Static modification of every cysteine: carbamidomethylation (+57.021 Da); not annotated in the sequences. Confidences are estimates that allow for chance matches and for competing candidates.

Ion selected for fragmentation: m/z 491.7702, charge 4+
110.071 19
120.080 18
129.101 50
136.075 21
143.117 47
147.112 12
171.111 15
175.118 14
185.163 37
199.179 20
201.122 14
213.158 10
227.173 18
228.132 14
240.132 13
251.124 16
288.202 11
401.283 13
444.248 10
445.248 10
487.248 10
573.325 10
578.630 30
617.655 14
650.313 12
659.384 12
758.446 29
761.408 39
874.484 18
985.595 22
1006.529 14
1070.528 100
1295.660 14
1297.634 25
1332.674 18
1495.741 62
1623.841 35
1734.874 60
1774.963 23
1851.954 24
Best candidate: IVQKYGYTHLSTGDLLR
Certainty: confident, 99%
Chemical formula: C89H142N24O26
Theoretical neutral mass: 1963.0527 Da
Bonds covered: 11 of 16
Precursor neutral mass: 1963.052 Da
Stretches of unproven order: G6-H9, S11-T12, G13-D14
Peak labels: immonium H 110.071 | immonium Y 136.075 | y1+ 175.118 | a2+ 185.163 | internal-LL-CO 199.179 | internal-LS 201.122 | b2+ 213.158 | internal-LL 227.173 | internal-VQ 228.132 | y2+ 288.202 | y3+ 401.283 | y5+ 573.325 | y16+++ 617.655 | y7+ 761.408 | y8+ 874.484 | y12+ 1332.674 | y13+ 1495.741 | y14+ 1623.841 | y15-NH3+ 1734.874

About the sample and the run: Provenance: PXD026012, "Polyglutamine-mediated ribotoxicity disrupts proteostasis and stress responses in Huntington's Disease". The study covers Homo sapiens and Mus musculus. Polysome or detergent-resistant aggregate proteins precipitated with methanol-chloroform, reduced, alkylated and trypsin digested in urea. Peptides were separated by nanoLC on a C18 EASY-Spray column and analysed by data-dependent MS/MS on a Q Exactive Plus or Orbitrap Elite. Conditions of this sample: method: HCD, Orbitrap MS/MS peak list (MaxQuant). enzyme=trypsin. Fragment m/z values are singly charged equivalents where a charge could be assigned, and as recorded otherwise.